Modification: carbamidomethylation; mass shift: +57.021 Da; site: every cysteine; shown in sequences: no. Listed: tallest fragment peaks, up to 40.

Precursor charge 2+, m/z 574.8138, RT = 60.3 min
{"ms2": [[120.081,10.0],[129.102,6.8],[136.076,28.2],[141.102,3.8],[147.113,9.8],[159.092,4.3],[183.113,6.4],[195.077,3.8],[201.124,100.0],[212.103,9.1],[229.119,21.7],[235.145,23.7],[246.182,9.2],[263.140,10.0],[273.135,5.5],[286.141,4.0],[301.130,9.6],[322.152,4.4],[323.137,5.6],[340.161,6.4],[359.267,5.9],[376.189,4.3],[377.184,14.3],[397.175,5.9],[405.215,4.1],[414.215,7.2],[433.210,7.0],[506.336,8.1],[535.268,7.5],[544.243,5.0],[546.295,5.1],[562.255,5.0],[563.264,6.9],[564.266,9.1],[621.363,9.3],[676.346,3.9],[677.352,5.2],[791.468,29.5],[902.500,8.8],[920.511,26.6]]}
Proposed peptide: DLEGLDFIVK (prob. 99%)
Modified residues: none
Molecular formula: C53H85N11O17
Monoisotopic mass: 1147.6125 Da
Bond coverage: 7 of 9
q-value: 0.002
Annotation: imm. F (120.081), y1-H2O (129.102), y1 (147.113), a2 (201.124), b2 (229.119), y2 (246.182), internal GLD (286.141), y3 (359.267), internal LDF (376.189), b4-H2O (397.175), internal GLDF (433.210), y4 (506.336), y5 (621.363), y7 (791.468), y8-H2O (902.500), y8 (920.511)

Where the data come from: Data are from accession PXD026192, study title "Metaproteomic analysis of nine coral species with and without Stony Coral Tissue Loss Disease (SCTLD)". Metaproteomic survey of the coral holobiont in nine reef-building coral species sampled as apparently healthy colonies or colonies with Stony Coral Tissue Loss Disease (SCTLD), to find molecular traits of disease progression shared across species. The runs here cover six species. Sample details: organism: Meandrina meandrites; material: coral nubbin (tissue with skeleton). Proteins were subjected to digestion with trypsin. Run on Orbitrap Fusion Lumos.